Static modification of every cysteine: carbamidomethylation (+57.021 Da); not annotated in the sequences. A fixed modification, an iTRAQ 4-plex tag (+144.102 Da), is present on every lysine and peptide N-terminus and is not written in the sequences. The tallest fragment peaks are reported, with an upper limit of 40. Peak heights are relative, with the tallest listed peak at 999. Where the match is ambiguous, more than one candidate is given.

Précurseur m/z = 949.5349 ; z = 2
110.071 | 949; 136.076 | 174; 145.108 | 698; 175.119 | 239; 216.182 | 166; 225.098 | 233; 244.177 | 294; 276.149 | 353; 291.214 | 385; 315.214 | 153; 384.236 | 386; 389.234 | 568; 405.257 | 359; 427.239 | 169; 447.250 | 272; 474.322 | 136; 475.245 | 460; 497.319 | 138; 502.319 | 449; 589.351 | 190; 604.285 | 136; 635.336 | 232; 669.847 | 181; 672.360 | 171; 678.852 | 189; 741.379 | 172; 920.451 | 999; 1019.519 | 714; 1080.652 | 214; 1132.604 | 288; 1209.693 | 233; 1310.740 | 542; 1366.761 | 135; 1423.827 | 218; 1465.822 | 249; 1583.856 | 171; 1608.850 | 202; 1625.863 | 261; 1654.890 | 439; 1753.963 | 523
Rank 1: VACITEQVLTLVNK with a sodium ion in place of a proton (+21.982 Da); the site is not settled
Probability correct: 90%
Other candidates: nothing close
From protein: Dolichyl-diphosphooligosaccharide--protein glycosyltransferase subunit 1 (Rpn1, Q91YQ5)
Residues: 476-489
Organism: Mus musculus
Observed mass: 1897.055 Da
Fragment matches:
- intact tag, 145.11
- a1, 216.18
- b1, 244.18
- y1, 291.21
- b2, 315.21
- y2, 405.26
- a3, 447.25
- b3, 475.25
- y9, 1209.69
- y10, 1310.74
- y11, 1423.83
- y12, 1583.86
- y13, 1654.89

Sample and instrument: The sample material stems from Mus musculus. The sample: material: sperm; itraq mix: Cmtm4 knockout and wild type. Digestion: trypsin. Instrument | Q Exactive.